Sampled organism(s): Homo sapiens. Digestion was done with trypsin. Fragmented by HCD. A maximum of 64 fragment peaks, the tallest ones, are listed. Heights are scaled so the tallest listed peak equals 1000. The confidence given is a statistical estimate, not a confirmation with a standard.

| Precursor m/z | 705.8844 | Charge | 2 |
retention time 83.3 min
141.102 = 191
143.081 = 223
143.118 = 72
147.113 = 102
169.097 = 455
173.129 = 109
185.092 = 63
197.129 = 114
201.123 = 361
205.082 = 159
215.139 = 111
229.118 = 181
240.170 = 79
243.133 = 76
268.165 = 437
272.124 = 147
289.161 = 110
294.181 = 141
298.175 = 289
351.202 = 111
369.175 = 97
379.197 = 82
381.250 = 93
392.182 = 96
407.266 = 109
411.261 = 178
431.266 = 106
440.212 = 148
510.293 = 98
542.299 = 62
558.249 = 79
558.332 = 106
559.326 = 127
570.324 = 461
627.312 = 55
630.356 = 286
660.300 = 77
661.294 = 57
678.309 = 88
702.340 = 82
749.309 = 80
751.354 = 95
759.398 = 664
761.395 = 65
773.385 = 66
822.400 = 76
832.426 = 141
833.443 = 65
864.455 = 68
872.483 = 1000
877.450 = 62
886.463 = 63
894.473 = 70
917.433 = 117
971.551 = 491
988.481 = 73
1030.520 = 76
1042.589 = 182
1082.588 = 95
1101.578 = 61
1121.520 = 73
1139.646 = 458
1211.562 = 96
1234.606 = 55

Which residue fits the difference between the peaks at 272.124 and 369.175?
Spacing 97.051 -> proline (P), residue mass 97.053.

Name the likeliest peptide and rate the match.
(carb)-VEPAVIEAQNAVK
Certainty: 99%

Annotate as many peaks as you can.
* 872.483 = y8
* 759.398 = y7
* 971.551 = y9
* 570.324 = y11 2+
* 1139.646 = y11
* 169.097 = PA internal
* 268.165 = PAV internal
* 630.356 = y6
* 143.081 = b1
* 141.102 = PA-CO internal
* 1042.589 = y10
* 440.212 = b4
* 272.124 = b2
* 215.139 = IE-CO internal
* 147.113 = y1
* 510.293 = PAVIE internal
* 369.175 = b3
* 381.250 = PAVI internal
* 243.133 = IE internal

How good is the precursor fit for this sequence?
We calculate m/z 705.8830, so the error is +2.0 ppm.

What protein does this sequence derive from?
Cytoplasmic dynein 1 heavy chain 1 (DYNC1H1, Q14204), residues 3285 to 3297.